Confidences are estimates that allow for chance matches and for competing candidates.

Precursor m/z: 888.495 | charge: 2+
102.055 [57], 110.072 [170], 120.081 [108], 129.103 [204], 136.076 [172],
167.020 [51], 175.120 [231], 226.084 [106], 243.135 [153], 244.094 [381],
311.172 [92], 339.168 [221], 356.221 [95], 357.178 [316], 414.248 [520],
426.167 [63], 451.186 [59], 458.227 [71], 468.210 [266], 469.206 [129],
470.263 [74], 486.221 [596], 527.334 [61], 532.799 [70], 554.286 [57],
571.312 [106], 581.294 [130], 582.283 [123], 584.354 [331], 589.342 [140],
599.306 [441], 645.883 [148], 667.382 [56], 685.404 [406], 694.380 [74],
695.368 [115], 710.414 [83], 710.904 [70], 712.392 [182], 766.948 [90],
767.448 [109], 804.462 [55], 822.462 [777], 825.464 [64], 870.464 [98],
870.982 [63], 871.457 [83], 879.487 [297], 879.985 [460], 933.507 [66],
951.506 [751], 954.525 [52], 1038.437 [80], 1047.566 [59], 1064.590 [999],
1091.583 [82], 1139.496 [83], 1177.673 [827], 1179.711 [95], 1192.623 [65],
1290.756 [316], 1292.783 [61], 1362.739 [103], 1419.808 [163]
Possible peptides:
* ENLEIILEHTGLPAAR - firm, 99%
Formula: C78H130N22O25 | Matched intensity: 85% | Bonds covered: 12 of 15 | Source protein: ABC transporter, ATP-binding protein (DVU_1627, Q72BK8) | Location: 98-113 | Order not shown by the fragments: E1-N2, P13-A15
Assigned peaks:
102.055 [57] <a1>, 110.072 [170] <imm. H>, 120.081 [108] <none>, 129.103 [204] <none>, 136.076 [172] <none>,
167.020 [51] <none>, 175.120 [231] <y1>, 226.084 [106] <b2-H2O>, 243.135 [153] <internal LE>, 244.094 [381] <b2>,
311.172 [92] <none>, 339.168 [221] <b3-H2O>, 356.221 [95] <internal LEI>, 357.178 [316] <b3>, 414.248 [520] <y4>,
426.167 [63] <none>, 451.186 [59] <none>, 458.227 [71] <a4>, 468.210 [266] <b4-H2O>, 469.206 [129] <none>,
470.263 [74] <internal NLEI>, 486.221 [596] <b4>, 527.334 [61] <y5>, 532.799 [70] <y10 2+>, 554.286 [57] <none>,
571.312 [106] <a5>, 581.294 [130] <b5-H2O>, 582.283 [123] <b5-NH3>, 584.354 [331] <y6>, 589.342 [140] <y11 2+>,
599.306 [441] <b5>, 645.883 [148] <y12 2+>, 667.382 [56] <none>, 685.404 [406] <y7>, 694.380 [74] <b6-H2O>,
695.368 [115] <b6-NH3>, 710.414 [83] <none>, 710.904 [70] <none>, 712.392 [182] <b6>, 766.948 [90] <y14 2+>,
767.448 [109] <y14 2+ iso1>, 804.462 [55] <none>, 822.462 [777] <y8>, 825.464 [64] <none>, 870.464 [98] <none>,
870.982 [63] <none>, 871.457 [83] <none>, 879.487 [297] <parent-H2O 2+>, 879.985 [460] <parent-NH3 2+>, 933.507 [66] <none>,
951.506 [751] <y9>, 954.525 [52] <b8>, 1038.437 [80] <none>, 1047.566 [59] <y10-NH3>, 1064.590 [999] <y10>,
1091.583 [82] <b9>, 1139.496 [83] <none>, 1177.673 [827] <y11>, 1179.711 [95] <none>, 1192.623 [65] <b10>,
1290.756 [316] <y12>, 1292.783 [61] <none>, 1362.739 [103] <b12>, 1419.808 [163] <y13>

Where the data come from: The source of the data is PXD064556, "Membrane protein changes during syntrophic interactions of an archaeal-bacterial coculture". Species in the dataset: Nitratidesulfovibrio vulgaris str. Hildenborough and Methanococcus maripaludis S2. Experimental condition: material: whole cells; medium: CCMA medium, anaerobic, 37 °C; time: stationary phase. Enzyme used for proteolysis: trypsin. Acquired on Orbitrap Exploris 480 with HCD.